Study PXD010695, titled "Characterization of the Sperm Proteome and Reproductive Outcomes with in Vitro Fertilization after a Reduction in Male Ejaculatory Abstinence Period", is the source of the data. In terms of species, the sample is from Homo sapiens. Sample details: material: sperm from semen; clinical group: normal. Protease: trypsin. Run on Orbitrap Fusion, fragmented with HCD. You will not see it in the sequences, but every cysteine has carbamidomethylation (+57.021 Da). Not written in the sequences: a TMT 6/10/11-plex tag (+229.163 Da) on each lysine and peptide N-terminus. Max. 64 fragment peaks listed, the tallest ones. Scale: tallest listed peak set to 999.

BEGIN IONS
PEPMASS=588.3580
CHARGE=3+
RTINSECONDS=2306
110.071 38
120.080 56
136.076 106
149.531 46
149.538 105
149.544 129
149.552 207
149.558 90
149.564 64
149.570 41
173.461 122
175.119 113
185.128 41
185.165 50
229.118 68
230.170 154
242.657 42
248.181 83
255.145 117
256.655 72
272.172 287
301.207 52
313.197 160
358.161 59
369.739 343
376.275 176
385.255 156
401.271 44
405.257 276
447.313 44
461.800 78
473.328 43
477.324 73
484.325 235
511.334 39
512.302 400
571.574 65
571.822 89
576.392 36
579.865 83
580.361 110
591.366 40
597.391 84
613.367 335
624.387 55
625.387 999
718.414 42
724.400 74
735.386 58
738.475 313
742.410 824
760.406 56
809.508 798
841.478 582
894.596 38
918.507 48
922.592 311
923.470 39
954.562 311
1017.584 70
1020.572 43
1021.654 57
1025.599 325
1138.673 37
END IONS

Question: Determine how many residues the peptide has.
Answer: 14 residues long.

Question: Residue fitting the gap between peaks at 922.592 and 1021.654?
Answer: The step is 99.062; valine (V) has residue mass 99.068 and matches it.

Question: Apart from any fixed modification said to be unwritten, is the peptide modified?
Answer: No.

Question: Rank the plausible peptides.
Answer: GPQLLALVEEVLPR
Confidence: near certain

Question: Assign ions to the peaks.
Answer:
625.387 → b4
742.410 → y6
809.508 → b6
841.478 → y7
512.302 → b3
613.367 → y5
1025.599 → y9
738.475 → b5
954.562 → y8
922.592 → b7
272.172 → y2
484.325 → y4
385.255 → y3
230.170 → whole tag
255.145 → y2-NH3
175.119 → y1
597.391 → a4
724.400 → y6-H2O
229.118 → internal-VE
358.161 → internal-VEE
1021.654 → b8
185.128 → internal-LA
894.596 → a7
1138.673 → y10

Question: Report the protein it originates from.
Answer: Podocalyxin-like protein 2 (PODXL2, Q9NZ53), residues 410 to 423.

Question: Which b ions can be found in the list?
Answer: b3, b4, b5, b6, b7 and b8.